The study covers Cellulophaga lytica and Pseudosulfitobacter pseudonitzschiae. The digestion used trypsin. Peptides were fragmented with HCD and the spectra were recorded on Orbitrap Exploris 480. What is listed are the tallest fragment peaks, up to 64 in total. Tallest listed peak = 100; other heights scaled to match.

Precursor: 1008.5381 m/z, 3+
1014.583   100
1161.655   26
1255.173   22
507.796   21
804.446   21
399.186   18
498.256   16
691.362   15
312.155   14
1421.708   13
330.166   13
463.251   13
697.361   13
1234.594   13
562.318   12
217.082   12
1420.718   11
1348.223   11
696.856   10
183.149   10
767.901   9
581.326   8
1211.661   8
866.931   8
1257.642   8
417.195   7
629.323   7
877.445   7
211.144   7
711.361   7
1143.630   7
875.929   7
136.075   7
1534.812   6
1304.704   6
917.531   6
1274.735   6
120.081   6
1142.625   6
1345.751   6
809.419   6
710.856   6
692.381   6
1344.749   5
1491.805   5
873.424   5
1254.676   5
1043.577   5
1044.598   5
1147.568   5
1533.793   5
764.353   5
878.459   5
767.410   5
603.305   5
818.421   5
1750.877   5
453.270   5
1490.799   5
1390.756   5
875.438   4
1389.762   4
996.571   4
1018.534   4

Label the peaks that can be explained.
463.251 = y5 | 562.318 = y6 +V | 691.362 = y7 +E | 804.446 = y8 +L | 917.531 = y9 +I | 1014.583 = y10 +P | 507.796 = y10(2+) | 1161.655 = y11 +F | 581.326 = y11(2+) | 1274.735 = y12 +L | 1389.762 = y13 +D | 1490.799 = y14 +T | 1254.676 = y23(2+) | 217.082 = b2 +DT | 330.166 = b3 +I | 417.195 = b4 +S | 603.305 = b6 +VS | 873.424 = b9 +GNV | 1142.625 = b11 +LR | 1257.642 = b12 +D | 629.323 = b12(2+) | 1420.718 = b13 +Y | 710.856 = b13(2+) | 1533.793 = b14 +L | 875.438 = b16(2+) +TD | 996.571 = y10-18 | 1143.630 = y11-18 | 312.155 = b3-18 | 399.186 = b4-18 | 498.256 = b5-18 | 809.419 = b15-17(2+) | 866.931 = b16-17(2+) | 183.149 = int PI-28 | 211.144 = int PI | 453.270 = int PILE | 120.081 = Imm-F | 136.075 = Imm-Y | 711.361 = b13(2+) 13C | 1390.756 = y13 13C | 1491.805 = y14 13C

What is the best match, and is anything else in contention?
DTISVSGNVLRDYLTDLFPILEVGTSAK (0.99)

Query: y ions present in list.
y5, y6, y7, y8, y9, y10, y11, y12, y13, y14 and y23.

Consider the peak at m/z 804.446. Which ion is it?
m/z 804.446 represents y8, namely the last 8 residues (LEVGTSAK), charge 1+.

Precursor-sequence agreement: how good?
The computed m/z is 1008.5360; the error is therefore +2.0 ppm.

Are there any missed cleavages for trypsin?
Yes; the enzyme missed 1, after R11.